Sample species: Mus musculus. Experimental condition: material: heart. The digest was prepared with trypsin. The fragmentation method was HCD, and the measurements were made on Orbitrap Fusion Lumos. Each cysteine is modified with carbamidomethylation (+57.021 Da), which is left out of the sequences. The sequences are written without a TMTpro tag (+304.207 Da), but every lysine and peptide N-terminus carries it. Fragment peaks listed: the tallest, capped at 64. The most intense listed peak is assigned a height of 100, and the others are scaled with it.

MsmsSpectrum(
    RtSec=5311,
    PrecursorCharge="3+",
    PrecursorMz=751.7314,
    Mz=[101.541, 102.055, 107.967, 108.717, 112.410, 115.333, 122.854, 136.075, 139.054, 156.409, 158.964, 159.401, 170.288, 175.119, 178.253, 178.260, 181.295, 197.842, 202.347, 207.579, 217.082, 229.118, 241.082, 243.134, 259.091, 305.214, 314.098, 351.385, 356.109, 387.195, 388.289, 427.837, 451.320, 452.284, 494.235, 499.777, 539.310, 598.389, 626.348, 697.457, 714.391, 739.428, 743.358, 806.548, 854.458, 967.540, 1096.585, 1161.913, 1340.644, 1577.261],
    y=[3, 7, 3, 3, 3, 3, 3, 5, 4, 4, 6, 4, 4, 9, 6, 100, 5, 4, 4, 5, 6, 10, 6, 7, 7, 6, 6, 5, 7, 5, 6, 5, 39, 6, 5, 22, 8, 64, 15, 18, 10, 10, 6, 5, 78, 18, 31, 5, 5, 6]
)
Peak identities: y1 at 451.320; y2 at 598.389; y3 at 697.457; b1 at 452.284; b2 at 539.310; b3 at 626.348; b4 at 739.428; b5 at 854.458; b6 at 967.540; b7 at 1096.585; b9 at 1340.644; int(SE) at 217.082; int(LD) at 229.118; int(EE-H2O) at 241.082; int(LE) at 243.134; int(EE) at 259.091; immonium E at 102.055; intact tag at 305.214
Candidate: FSSLDLEEDSEVFK (confidence 0.99)
Formula: C89[13C]14H159N17[15N]4O34
Cleavages seen: 11 of 13
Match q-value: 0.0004
Taxon: Mus musculus
Precursor neutral mass: 2252.172 Da